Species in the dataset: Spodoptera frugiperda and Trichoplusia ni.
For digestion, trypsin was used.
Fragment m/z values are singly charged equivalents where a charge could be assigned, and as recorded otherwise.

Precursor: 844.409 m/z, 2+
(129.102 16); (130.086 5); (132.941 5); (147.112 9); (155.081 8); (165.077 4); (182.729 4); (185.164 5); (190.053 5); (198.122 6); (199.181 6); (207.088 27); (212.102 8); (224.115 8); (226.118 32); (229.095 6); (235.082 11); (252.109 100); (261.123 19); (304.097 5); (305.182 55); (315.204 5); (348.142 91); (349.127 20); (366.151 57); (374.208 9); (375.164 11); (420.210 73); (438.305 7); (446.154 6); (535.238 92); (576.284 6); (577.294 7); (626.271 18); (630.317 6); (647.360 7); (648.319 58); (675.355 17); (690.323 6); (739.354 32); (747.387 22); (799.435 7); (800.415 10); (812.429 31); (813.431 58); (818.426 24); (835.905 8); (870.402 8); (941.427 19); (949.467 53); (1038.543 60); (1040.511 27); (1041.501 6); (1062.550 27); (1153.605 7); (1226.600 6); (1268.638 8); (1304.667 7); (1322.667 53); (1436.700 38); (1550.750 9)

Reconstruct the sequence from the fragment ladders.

At charge 2+, a precursor m/z of 844.409 gives a neutral mass of 1686.803 Da.

y ladder from the C-terminus, baseline water + proton = 19.018:
y1 147.112: +128.094 = K
y3 305.182: +158.070 = possibly A + S, or G + T
y4 420.210: +115.028 = D
y5 535.238: +115.028 = maybe D
y6 648.319: +113.081 = L/I
y7 747.387: +99.068 = V
y8 818.426: +71.039 = A
y9 949.467: +131.041 = M
y10 1062.550: +113.083 = L/I
y12 1322.667: +260.117 = possibly L/I + M(+15.99), or P + Y
y13 1436.700: +114.033 = N
y14 1550.750: +114.050 = N
Subtract the last y ion from the whole peptide (MH+): 137.06 = H

b ions: N-terminus first, starting mass one proton (1.007):
b2 252.109: +251.102 = possibly H + N
b3 366.151: +114.042 = N
b5 626.271: +260.120 = possibly L/I + M(+15.99), or P + Y
b6 739.354: +113.083 = L/I
b7 870.402: +131.048 = M
b8 941.427: +71.025 = A
b9 1040.511: +99.084 = V

Sequence with mass gaps: HNN[gap 260.120]LMAVL[gap 115.028]D[gap 158.070]K. L = Leu or Ile.

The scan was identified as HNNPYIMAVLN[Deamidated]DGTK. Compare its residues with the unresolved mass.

260.120 = PY (calculated 260.116)
115.028 = N[Deamidated] (calculated 115.027)
158.070 = GT (calculated 158.069)
Whole peptide: calculated 1686.804 Da, measured 1686.803.

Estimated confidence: firm, 99%
Peak labels:
252.109	b2
535.238	y5
348.142	b3-18
420.210	y4
648.319	y6
366.151	b3
305.182	y3
949.467	y9
1322.667	y12
1436.700	y13
739.354	b6
1062.550	y10
1040.511	b9
818.426	y8
747.387	y7
349.127	b3-17
941.427	b8
261.123	int. PY
626.271	b5
675.355	int. PYIMAV
129.102	y1-18
375.164	int. NPY
235.082	b2-17
800.415	y8-18
147.112	y1
1550.750	y14
374.208	int. PYI
224.115	a2
835.905	precursor-17^2
870.402	b7
212.102	int. NP
1304.667	y12-18
577.294	b10^2
576.284	int. PYIMA
229.095	int. NN
630.317	y6-18
130.086	y1-17